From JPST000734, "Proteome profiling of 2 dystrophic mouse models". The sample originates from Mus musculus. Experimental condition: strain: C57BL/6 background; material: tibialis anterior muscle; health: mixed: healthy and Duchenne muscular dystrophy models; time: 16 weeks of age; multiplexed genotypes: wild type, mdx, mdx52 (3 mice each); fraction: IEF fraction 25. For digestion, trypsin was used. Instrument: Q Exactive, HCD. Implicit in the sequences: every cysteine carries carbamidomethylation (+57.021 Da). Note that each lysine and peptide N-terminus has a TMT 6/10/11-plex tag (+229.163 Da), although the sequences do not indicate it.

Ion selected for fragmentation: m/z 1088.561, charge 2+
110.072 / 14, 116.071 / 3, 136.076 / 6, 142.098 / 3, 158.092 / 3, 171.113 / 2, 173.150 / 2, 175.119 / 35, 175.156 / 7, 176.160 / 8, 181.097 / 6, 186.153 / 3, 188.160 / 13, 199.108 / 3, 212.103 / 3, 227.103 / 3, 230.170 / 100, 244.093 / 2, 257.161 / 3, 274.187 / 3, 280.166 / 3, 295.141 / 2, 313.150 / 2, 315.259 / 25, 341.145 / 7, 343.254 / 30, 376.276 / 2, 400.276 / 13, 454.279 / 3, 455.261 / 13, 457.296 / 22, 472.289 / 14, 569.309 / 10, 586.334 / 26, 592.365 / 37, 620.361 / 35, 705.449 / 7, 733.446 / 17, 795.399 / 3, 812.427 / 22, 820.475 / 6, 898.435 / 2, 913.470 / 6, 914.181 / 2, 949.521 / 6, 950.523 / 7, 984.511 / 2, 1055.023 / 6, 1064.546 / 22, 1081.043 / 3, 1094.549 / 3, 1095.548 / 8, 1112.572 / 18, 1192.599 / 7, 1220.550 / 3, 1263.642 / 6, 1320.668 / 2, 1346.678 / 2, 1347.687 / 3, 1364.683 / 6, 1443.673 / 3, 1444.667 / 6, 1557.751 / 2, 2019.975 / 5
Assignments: [(175.119, "y1+"), (274.187, "y2+"), (472.289, "y4+"), (586.334, "y5+"), (812.427, "y7+"), (913.470, "y8+"), (984.511, "y9+"), (1112.572, "y10+"), (1443.673, "y13+"), (343.254, "b1+"), (400.276, "b2+"), (457.296, "b3+"), (620.361, "b4+"), (733.446, "b5+"), (820.475, "b6+"), (949.521, "b7+"), (1064.546, "b8+"), (1192.599, "b9+"), (1263.642, "b10+"), (1364.683, "b11+"), (158.092, "y1-NH3+"), (257.161, "y2-NH3+"), (454.279, "y4-H2O+"), (455.261, "y4-NH3+"), (569.309, "y5-NH3+"), (795.399, "y7-NH3+"), (1095.548, "y10-NH3+"), (1346.678, "b11-H2O+"), (315.259, "a1+"), (592.365, "a4+"), (705.449, "a5+"), (171.113, "internal TP-CO"), (181.097, "internal TP-H2O"), (199.108, "internal TP"), (212.103, "internal NP"), (227.103, "internal PE"), (244.093, "internal DQ"), (295.141, "internal NPT-H2O"), (313.150, "internal NPT"), (341.145, "internal PEN"), (136.076, "imm. Y"), (230.170, "cleaved tag"), (950.523, "b7+ isotope"), (1347.687, "b11-H2O+ isotope"), (1444.667, "y13+ isotope")]
Call: LGGYLSEDQATPENPTVR
Certainty: firm, 99%
Next best: -
Formula: C91[13C]4H151N24[15N]O33
Theoretical neutral mass: 2175.1011 Da
Intensity explained: 87%
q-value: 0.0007
Residues the ladder does not order: P12-E13, P15-T16